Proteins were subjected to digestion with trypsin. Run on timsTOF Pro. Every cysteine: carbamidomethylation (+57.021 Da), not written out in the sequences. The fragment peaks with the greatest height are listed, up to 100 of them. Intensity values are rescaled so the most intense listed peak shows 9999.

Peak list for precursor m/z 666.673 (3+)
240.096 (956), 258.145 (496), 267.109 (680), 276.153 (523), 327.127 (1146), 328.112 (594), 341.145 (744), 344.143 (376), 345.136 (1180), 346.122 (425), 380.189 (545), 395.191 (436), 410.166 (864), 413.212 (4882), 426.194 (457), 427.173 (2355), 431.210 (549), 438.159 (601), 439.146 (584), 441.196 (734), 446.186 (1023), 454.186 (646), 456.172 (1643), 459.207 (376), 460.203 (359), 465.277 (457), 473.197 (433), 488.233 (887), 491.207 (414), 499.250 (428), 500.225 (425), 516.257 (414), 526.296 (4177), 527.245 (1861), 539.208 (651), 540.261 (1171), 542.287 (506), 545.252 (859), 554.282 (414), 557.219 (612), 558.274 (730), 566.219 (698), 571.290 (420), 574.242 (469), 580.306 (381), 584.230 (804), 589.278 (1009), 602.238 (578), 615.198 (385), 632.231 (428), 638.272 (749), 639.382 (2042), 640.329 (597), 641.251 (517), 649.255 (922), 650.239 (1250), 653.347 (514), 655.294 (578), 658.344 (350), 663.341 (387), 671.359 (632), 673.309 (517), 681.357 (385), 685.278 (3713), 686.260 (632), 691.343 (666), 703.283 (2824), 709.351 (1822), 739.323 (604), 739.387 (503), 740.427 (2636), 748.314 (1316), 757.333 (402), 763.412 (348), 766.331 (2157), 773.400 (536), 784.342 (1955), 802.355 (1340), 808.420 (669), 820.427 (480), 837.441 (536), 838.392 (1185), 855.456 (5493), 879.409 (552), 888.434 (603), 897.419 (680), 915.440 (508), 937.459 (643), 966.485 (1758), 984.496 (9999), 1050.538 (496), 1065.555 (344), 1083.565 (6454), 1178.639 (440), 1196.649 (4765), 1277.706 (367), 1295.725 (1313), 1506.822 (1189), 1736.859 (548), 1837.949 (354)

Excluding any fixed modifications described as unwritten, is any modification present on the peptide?
Nope.

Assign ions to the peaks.
276.153	y2+ +EK
413.212	y3+ +H
526.296	y4+ +I
639.382	y5+ +I
740.427	y6+ +T
855.456	y7+ +D
984.496	y8+ +E
1083.565	y9+ +V
542.287	y9++
1196.649	y10+ +L
1295.725	y11+ +V
820.427	y14++ +DQT
602.238	b5+
703.283	b6+ +T
802.355	b7+ +V
915.440	b8+ +L
258.145	y2-H2O+
837.441	y7-H2O+
966.485	y8-H2O+
1065.555	y9-H2O+
1178.639	y10-H2O+
1277.706	y11-H2O+
1506.822	y13-H2O+
240.096	b2-H2O+
341.145	b3-H2O+
456.172	b4-H2O+
584.230	b5-H2O+
685.278	b6-H2O+
686.260	b6-NH3+
784.342	b7-H2O+
574.242	a5+
267.109	int(HE)
328.112	int(EDT-H2O)
344.143	int(VED)
346.122	int(EDT)
380.189	int(IHE)
446.186	int(TDQT)
459.207	int(EDTI)
465.277	int(TIIH)
473.197	int(QTDQ)

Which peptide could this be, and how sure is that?
EQTDQTVLVEDTIIHEK, 0.99

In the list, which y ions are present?
y2, y3, y4, y5, y6, y7, y8, y9, y10, y11 and y14.

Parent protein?
trypsin (LOC113080849, A0A6P6NJP3, Carassius auratus), residues 527 to 543 (shared; other genes: 1).

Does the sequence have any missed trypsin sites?
It has none.

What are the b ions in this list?
b5, b6, b7 and b8.